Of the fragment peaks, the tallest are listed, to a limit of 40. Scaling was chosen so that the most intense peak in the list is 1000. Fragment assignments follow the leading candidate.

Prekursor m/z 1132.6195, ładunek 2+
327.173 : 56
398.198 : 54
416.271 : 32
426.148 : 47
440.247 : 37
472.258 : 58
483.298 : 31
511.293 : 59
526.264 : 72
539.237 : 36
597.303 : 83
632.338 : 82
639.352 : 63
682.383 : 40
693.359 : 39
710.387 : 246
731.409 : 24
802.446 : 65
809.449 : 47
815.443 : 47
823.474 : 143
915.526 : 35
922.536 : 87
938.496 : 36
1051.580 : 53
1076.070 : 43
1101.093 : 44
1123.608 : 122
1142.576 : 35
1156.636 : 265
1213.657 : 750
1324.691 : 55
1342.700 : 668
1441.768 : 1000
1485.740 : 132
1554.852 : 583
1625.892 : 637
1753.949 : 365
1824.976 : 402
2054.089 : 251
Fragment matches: {"632.34": "y5", "731.41": "y6 +V", "802.45": "y7 +A", "915.53": "y8 +L", "1156.64": "y11 +PGS", "1213.66": "y12 +G", "1342.70": "y13 +E", "1441.77": "y14 +V", "1554.85": "y15 +I", "1625.89": "y16 +A", "1753.95": "y17 +Q", "1824.98": "y18 +A", "2054.09": "y20 +TQ", "1076.07": "y21^2 +P", "440.25": "b4", "511.29": "b5 +A", "639.35": "b6 +Q", "710.39": "b7 +A", "823.47": "b8 +I", "922.54": "b9 +V", "1051.58": "b10 +E", "1324.69": "y13-H2O", "693.36": "b7-NH3", "483.30": "a5", "1123.61": "precursor-H2O^2", "526.26": "int. PTQAQ", "597.30": "int. PTQAQA"}
Candidates:
1) IPTQAQAIVEGPGSLAVSELQR (very strong, 99%)
Mods: none; Chemical formula: C98H166N28O33; Calculated mass: 2263.2172 Da; Share of listed intensity explained: 90%; Bonds covered: 14 of 21; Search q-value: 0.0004; Precursor neutral mass: 2263.224 Da; Residues the ladder does not order: T3-Q4, P12-S14, S18-R22

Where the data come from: In terms of species, the sample is from Arabidopsis thaliana. Sample details: strain: Col-0; time: 2.5 weeks growth; medium: soil, 16 hour photoperiod. The sample was digested using trypsin. What were the spectra measured on? Q Exactive.